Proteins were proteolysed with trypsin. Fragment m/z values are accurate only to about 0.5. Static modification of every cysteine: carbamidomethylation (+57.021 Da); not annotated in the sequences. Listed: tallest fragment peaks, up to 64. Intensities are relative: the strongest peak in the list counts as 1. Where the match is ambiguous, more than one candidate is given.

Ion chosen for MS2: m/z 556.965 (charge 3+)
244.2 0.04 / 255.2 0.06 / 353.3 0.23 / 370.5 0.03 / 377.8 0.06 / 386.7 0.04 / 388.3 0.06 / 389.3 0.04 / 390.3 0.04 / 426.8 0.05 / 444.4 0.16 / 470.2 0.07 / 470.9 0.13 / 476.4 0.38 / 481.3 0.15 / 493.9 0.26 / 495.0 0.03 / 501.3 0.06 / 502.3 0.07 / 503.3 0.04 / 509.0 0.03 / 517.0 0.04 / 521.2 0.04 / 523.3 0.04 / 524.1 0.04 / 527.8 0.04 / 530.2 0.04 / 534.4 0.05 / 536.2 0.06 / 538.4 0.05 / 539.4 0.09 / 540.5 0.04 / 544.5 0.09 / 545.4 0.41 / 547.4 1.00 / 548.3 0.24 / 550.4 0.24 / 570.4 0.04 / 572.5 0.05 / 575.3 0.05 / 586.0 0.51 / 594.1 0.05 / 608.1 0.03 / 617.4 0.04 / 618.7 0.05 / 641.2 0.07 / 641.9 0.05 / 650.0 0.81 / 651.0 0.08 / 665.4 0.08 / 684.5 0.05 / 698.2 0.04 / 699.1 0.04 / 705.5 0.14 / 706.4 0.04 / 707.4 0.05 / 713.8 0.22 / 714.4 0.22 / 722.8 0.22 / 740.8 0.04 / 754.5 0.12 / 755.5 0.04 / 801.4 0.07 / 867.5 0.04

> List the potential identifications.
  EIQQALVDVGDKEPK - 0.99

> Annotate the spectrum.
[(244.2, "y2"), (353.3, "b3-H2O"), (444.4, "y8^2"), (476.4, "y13^3"), (481.3, "b4-H2O"), (493.9, "y9^2"), (501.3, "y4"), (550.4, "y10^2"), (570.4, "b5"), (586.0, "y11^2"), (650.0, "y12^2"), (665.4, "b6-H2O"), (713.8, "y13^2 or b13^2")]

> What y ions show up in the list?
y2, y4, y8, y9, y10, y11, y12 and y13.

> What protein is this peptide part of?
Ufm1-specific protease 2 (A0A8W8L371), residues 456 to 470; the same sequence is also encoded elsewhere (other genes: 3).

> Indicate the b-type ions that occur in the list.
b5.